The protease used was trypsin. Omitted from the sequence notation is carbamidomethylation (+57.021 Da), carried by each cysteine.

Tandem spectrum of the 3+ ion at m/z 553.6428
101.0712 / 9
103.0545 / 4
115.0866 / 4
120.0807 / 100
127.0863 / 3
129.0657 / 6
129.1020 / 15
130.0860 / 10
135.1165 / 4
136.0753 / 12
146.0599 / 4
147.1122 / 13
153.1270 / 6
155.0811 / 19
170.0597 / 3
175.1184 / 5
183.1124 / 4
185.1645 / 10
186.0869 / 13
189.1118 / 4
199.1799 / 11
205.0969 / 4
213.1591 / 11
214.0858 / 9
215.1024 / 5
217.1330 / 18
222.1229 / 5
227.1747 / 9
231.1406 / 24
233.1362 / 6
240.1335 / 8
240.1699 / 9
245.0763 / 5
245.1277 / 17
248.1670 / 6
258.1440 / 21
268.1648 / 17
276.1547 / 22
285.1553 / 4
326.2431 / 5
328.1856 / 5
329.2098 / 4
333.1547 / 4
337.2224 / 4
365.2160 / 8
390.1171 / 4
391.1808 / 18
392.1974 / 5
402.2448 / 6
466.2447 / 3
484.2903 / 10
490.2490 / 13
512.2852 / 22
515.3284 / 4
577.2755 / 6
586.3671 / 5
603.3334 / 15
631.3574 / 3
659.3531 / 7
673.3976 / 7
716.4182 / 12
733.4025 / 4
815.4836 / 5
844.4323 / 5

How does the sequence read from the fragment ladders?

The precursor m/z of 553.6428 at charge 3+ translates to a neutral mass of 1657.907 Da.

Here is the y series, read from the C-terminus and starting from water plus a proton (19.018):
y1 147.1122: +128.0944 = K
y2 276.1547: +129.0425 = E
y3 391.1808: +115.0261 = D
y4 490.2490: +99.0682 = V
y5 603.3334: +113.0844 = L/I
y6 716.4182: +113.0848 = L/I
y7 815.4836: +99.0654 = V
Delta mass, final y ion to intact peptide (MH+): 843.43 = a gap of unknown composition

The b series is read from the N-terminus and starts from a proton (1.007):
b2 155.0811: +154.0738 = possibly G + P (order not shown)
b3 268.1648: +113.0837 = L/I
b4 365.2160: +97.0512 = P
b5 512.2852: +147.0692 = F
b6 659.3531: +147.0679 = F
b8 844.4323: +185.0792 = possibly A + N, or G + Q (order not shown)

Combined: <154.0738>LPFF<185.0792>VLLVDEK. These steps give only the mass of each gap. L stands for leucine or isoleucine, which have the same mass.

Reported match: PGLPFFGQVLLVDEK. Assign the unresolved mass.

154.0738: PG, 154.074 by calculation
185.0792: GQ, 185.080 by calculation
The whole peptide comes to 1657.908 Da, against 1657.907 measured.

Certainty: near certain, 99%
Peak annotations: y1 at 147.11, y2 at 276.15, y3 at 391.18, y4 at 490.25, y5 at 603.33, y6 at 716.42, y7 at 815.48, b2 at 155.08, b3 at 268.16, b4 at 365.22, b5 at 512.29, b6 at 659.35, b8 at 844.43, y1-H2O at 129.10, y1-NH3 at 130.09, y2-H2O at 258.14, a2 at 127.09, a3 at 240.17, a4 at 337.22, a5 at 484.29, a6 at 631.36, internal VL-CO at 185.16, internal GQ at 186.09, internal LL-CO at 199.18, internal FG at 205.10, internal VL at 213.16, internal VD at 215.10, internal PF-CO at 217.13, internal LL at 227.17, internal DE at 245.08, internal PF at 245.13, internal GQV at 285.16, internal VLL at 326.24, internal LVD at 328.19, internal FGQ at 333.15, internal PFF at 392.20, internal PFFGQ at 577.28, Imm-Q at 101.07, Imm-F at 120.08